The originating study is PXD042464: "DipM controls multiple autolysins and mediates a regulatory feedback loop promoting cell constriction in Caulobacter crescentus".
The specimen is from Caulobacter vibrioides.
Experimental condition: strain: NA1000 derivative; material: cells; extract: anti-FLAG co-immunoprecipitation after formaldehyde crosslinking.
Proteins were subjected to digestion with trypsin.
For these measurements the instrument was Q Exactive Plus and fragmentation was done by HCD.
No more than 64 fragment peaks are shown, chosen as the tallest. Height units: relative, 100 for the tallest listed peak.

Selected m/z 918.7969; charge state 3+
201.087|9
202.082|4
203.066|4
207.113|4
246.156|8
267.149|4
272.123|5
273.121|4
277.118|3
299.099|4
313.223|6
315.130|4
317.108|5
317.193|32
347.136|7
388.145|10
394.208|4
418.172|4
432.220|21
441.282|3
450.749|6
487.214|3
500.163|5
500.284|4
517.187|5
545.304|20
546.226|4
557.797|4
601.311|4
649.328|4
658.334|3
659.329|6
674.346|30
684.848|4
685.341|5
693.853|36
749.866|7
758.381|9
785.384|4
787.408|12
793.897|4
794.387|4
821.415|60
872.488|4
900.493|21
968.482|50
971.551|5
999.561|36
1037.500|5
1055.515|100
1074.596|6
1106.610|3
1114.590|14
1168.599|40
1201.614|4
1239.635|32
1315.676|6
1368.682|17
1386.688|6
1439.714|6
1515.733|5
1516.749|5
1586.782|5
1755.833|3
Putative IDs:
1. KIAQW[+31.9898]QLVDSNAEALSFFELDAAR	probable, 90%
Monoisotopic mass: 2753.3661 Da | Intensity explained: 92% | Bonds covered: 19 of 23 | Protein's organism: Caulobacter vibrioides | Neutral mass: 2753.369 Da
Assignments:
int. AE	201.087
int. SN	202.082
int. DS	203.066
y(2)+	246.156
int. AEA	272.123
int. SNA	273.121
int. FE	277.118
int. DSN-H2O	299.099
b(3)+	313.223
int. NAE	315.130
int. DSN	317.108
y(3)+	317.193
int. QW[+31.9898]	347.136
int. DSNA	388.145
b(6)++	394.208
int. AQW[+31.9898]	418.172
y(4)+	432.220
b(4)+	441.282
b(7)++	450.749
b(8)++	500.284
y(5)+	545.304
int. AQW[+31.9898]Q	546.226
b(9)++	557.797
b(10)++	601.311
b(11)-H2O++	649.328
b(11)++	658.334
y(6)+	674.346
y(12)++	684.848
b(12)-NH3++	685.341
b(12)++	693.853
b(13)-NH3++	749.866
b(13)++	758.381
b(14)-NH3++	785.384
b(6)+	787.408
b(14)++	793.897
y(7)+	821.415
b(7)+	900.493
y(8)+	968.482
b(8)+	999.561
y(9)-H2O+	1037.500
y(9)+	1055.515
b(9)+	1114.590
y(10)+	1168.599
b(10)+	1201.614
y(11)+	1239.635
y(12)+	1368.682
b(12)+	1386.688
y(13)+	1439.714
b(13)+	1515.733
b(13)+ isotope	1516.749
b(14)+	1586.782